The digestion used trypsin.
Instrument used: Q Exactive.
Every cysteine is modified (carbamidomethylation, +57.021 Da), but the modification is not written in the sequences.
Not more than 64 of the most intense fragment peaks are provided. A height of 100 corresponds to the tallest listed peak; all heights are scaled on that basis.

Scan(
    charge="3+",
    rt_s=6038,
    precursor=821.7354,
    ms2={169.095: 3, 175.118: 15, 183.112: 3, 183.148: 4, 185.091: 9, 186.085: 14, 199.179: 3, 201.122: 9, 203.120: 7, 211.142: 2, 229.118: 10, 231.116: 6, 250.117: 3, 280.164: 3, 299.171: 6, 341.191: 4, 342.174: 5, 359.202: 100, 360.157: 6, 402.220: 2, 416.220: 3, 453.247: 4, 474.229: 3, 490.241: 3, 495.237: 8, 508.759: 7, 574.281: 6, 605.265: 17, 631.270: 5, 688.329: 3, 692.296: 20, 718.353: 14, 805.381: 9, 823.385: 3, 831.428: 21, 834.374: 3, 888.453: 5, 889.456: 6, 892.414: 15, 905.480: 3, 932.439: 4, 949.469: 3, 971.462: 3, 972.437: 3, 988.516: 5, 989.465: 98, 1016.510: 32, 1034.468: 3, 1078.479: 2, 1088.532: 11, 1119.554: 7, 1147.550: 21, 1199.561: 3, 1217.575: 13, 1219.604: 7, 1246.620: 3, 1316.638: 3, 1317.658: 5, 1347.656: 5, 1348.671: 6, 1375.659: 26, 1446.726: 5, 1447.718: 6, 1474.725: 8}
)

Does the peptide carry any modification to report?
No modification to report.

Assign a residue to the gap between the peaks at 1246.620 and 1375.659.
Gap 129.039: glutamate (E), residue mass 129.043.

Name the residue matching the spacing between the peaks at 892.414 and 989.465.
They sit 97.051 apart, and that matches proline (P) (residue mass 97.053).

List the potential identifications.
GRFEDLLGQMVEVPSISMDPSR
Confidence: 99%

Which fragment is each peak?
175.12 y1, 183.11 int SI-H2O, 185.09 int PS, 186.09 int GQ, 201.12 int SI, 203.12 int MV-CO, 229.12 int DL, 231.12 int MV, 299.17 int LGQ, 341.19 y3-H2O, 342.17 y3-NH3, 359.20 y3, 360.16 int MVE, 416.22 b7²⁺, 474.23 y4, 490.24 b4, 495.24 y9²⁺, 508.76 b9²⁺, 574.28 b10²⁺, 605.27 b5, 631.27 int PSISMD, 688.33 b12²⁺, 692.30 y6, 718.35 b6, 805.38 y7, 831.43 b7, 888.45 b8, 892.41 y8, 971.46 y9-H2O, 972.44 y9-NH3, 988.52 a9, 989.47 y9, 1016.51 b9, 1088.53 y10, 1119.55 a10, 1147.55 b10, 1199.56 y11-H2O, 1217.58 y11, 1246.62 b11, 1316.64 y12, 1347.66 a12, 1348.67 a12 iso1, 1375.66 b12, 1446.73 a13, 1447.72 a13 iso1, 1474.73 b13

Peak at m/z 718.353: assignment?
That's b6 at m/z 718.353, in other words the first 6 residues (GRFEDL), charge 1+.

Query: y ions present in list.
y1, y3, y4, y6, y7, y8, y9, y10, y11 and y12.

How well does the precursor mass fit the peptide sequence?
The mass error is -3.7 ppm, as the calculated m/z is 821.7384.

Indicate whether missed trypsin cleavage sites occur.
1 altogether: after R2.